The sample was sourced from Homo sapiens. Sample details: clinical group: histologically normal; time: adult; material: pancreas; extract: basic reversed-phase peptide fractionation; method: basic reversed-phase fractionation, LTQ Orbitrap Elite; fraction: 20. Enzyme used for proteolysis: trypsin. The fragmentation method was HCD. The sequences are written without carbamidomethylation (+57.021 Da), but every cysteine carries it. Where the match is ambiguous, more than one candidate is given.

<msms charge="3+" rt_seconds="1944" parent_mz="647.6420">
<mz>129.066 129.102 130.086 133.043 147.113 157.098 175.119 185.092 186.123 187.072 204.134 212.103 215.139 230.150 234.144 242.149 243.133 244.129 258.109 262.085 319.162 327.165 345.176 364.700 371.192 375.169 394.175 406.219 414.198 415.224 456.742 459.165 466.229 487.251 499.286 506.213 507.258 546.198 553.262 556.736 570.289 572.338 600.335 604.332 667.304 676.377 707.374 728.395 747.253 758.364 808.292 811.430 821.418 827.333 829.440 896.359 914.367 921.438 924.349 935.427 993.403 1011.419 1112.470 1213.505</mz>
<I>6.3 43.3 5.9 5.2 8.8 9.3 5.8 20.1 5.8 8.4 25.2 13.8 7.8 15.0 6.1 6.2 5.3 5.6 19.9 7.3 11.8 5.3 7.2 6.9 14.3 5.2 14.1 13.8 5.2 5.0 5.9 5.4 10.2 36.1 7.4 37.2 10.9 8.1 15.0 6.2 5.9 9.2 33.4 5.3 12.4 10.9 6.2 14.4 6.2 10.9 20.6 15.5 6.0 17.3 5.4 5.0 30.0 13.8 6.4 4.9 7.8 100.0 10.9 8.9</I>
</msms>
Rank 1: TKDAAIQTTPSCNSFDGK 0.99
Mods: only the fixed ones
Matched intensity: 77%
Bonds covered: 15 of 17
Measured neutral mass: 1939.904 Da
Explained peaks:
  147.113 y1+ +K
  204.134 y2+ +G
  319.162 y3+ +D
  466.229 y4+ +F
  553.262 y5+ +S
  667.304 y6+ +N
  827.333 y7+ +C
  914.367 y8+ +S
  1011.419 y9+ +P
  506.213 y9++
  1112.470 y10+ +T
  556.736 y10++
  1213.505 y11+ +T
  230.150 b2+ +TK
  345.176 b3+ +D
  487.251 b5+ +AA
  244.129 b5++
  600.335 b6+ +I
  728.395 b7+ +Q
  364.700 b7++
  829.440 b8+ +T
  415.224 b8++
  129.102 y1-H2O+
  130.086 y1-NH3+
  186.123 y2-H2O+
  896.359 y8-H2O+
  993.403 y9-H2O+
  327.165 b3-H2O+
  811.430 b8-H2O+
  406.219 b8-H2O++
  456.742 b9-H2O++
  572.338 a6+
  157.098 internal-PS-CO
  185.092 internal-PS
  187.072 internal-DA
  242.149 internal-IQ
  258.109 internal-DAA
  371.192 internal-DAAI
  459.165 internal-PSCN
  546.198 internal-PSCNS
  133.043 imm C(cam)